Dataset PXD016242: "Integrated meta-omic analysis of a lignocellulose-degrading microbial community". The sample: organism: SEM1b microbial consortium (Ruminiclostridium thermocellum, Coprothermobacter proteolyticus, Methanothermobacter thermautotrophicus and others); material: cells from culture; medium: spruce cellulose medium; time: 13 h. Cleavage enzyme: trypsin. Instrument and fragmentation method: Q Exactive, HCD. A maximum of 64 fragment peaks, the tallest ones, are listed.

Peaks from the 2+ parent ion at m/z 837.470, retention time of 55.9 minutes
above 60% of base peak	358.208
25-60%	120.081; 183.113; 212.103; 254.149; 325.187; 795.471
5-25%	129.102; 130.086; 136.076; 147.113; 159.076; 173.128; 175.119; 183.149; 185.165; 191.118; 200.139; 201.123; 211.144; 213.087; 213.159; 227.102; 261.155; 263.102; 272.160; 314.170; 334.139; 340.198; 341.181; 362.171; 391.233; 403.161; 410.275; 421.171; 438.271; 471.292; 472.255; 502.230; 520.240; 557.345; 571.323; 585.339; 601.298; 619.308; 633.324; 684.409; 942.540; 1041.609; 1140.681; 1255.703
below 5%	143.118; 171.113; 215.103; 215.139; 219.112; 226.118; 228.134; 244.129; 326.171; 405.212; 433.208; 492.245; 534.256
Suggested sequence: ISAFDVVFPNLIPNK [99%]
Formula: C80H124N18O21; Matched intensity: 76%; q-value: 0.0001; Protein's organism: Acetivibrio thermocellus
Labelled peaks: 120.081 = immonium F, 129.102 = y1-H2O, 130.086 = y1-NH3, 147.113 = y1, 159.076 = internal SA, 173.128 = a2, 183.113 = b2-H2O, 183.149 = internal IP-CO, 191.118 = internal AF-CO, 200.139 = internal NL-CO, 201.123 = b2, 211.144 = internal IP, 212.103 = internal PN, 215.103 = internal DV, 219.112 = internal AF, 228.134 = internal NL, 244.129 = y2-NH3, 254.149 = b3-H2O, 261.155 = y2, 263.102 = internal FD, 272.160 = b3, 314.170 = internal DVV, 325.187 = internal PNL, 334.139 = internal AFD, 340.198 = y3-H2O, 341.181 = y3-NH3, 358.208 = y3, 362.171 = internal FDV, 421.171 = internal SAFD, 433.208 = internal AFDV, 438.271 = internal PNLI, 471.292 = y4, 472.255 = internal FPNL, 534.256 = b5, 633.324 = b6, 795.471 = y7, 942.540 = y8, 1041.609 = y9, 1140.681 = y10, 1255.703 = y11